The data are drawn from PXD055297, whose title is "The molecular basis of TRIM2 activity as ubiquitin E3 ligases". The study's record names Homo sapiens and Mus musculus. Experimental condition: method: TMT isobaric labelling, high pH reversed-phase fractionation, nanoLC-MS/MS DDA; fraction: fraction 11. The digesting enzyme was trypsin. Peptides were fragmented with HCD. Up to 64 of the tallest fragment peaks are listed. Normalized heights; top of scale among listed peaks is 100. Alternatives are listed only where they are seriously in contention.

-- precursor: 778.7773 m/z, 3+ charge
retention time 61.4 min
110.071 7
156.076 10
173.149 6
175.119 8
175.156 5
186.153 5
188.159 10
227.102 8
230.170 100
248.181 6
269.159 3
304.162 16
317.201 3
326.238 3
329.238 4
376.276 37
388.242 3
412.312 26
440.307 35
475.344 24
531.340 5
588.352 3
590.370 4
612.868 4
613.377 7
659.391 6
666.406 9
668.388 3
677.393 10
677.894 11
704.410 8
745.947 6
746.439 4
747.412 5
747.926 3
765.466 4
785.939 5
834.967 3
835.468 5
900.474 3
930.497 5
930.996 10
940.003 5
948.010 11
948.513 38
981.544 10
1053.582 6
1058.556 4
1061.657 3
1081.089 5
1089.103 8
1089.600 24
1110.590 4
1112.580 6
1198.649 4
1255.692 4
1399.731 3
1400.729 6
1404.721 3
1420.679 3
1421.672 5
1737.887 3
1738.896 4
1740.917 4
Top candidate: [TMT6plex]-PLPEVTDEYK[TMT6plex]NDVK[TMT6plex], 0.99
Formula: C97[13C]12H175N20[15N]3O32 | Precursor error: +0.6 ppm | Share of listed intensity explained: 55% | Cleavages seen: 10 of 13 | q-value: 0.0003 | Stretches of unproven order: P1-L2, P3-E4, T6-D7
Peak labels: 230.170 is tag ion | 376.276 is y1 | 412.312 is a2 | 440.307 is b2 | 475.344 is y2 | 531.340 is y5++ | 590.370 is y3 | 612.868 is y6++ | 666.406 is b4 | 668.388 is y7-H2O++ | 677.393 is y7++ | 677.894 is y7++ isotope | 704.410 is y4 | 765.466 is b5 | 834.967 is y10++ | 835.468 is y10++ isotope | 930.497 is b12++ | 930.996 is b12++ isotope | 948.010 is y12++ | 981.544 is b7 | 1061.657 is y5 | 1110.590 is b8